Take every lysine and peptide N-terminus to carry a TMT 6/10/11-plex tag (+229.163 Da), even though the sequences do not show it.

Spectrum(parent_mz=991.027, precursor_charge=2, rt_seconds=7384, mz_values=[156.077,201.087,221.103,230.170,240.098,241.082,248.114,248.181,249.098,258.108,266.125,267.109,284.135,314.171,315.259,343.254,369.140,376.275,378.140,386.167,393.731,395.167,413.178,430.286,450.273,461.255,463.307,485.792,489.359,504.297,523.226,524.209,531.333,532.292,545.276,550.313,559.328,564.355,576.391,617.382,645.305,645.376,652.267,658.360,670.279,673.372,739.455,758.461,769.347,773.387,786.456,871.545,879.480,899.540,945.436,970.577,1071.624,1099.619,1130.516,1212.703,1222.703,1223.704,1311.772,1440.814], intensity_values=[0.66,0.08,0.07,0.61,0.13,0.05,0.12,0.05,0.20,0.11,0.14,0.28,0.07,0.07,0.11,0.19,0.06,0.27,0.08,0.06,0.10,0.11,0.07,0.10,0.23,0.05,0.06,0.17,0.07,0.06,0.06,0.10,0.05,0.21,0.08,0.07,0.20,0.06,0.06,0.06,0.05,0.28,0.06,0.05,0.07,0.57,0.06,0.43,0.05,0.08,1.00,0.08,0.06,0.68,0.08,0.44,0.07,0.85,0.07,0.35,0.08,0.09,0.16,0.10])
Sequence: LSENLIAELVEQEQH (0.99)
Modifications: only the fixed ones; Molecular formula: C83[13C]4H142N21[15N]O30; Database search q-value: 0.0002; From protein: WW domain-containing oxidoreductase (Wwox, Q9VLU5); Position in protein: 395-409; Protein's organism: Drosophila melanogaster; Neutral mass: 1980.039 Da; Order taken from the database: none
Assigned peaks:
mz,ion
786.456,b5
1099.619,b8
899.540,b6
156.077,y1
230.170,cleaved tag
673.372,b4
970.577,b7
758.461,a5
1212.703,b9
645.376,a4
267.109,y2-17
559.328,b3
343.254,b1
1311.772,b10
266.125,y2-18
240.098,EQ-18 internal
395.167,y3-18
258.108,EQ internal
315.259,a1
430.286,b2
1440.814,b11
524.209,y4-17
871.545,a6
201.087,AE internal
314.171,IAE internal
670.279,y5
284.135,y2
413.178,y3
1071.624,a8
652.267,y5-18
523.226,y4-18
386.167,QEQ internal
531.333,a3
769.347,y6

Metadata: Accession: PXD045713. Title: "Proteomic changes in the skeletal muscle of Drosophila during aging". The sample originates from Drosophila melanogaster. Sample details: run type: fraction series; strain: w1118; material: thorax (skeletal muscle), male; mixed conditions: age 1 week and 8 weeks; fraction: 15. Enzymatic digestion was performed using trypsin. The mass spectrometer used was Orbitrap Fusion, with HCD as the fragmentation method.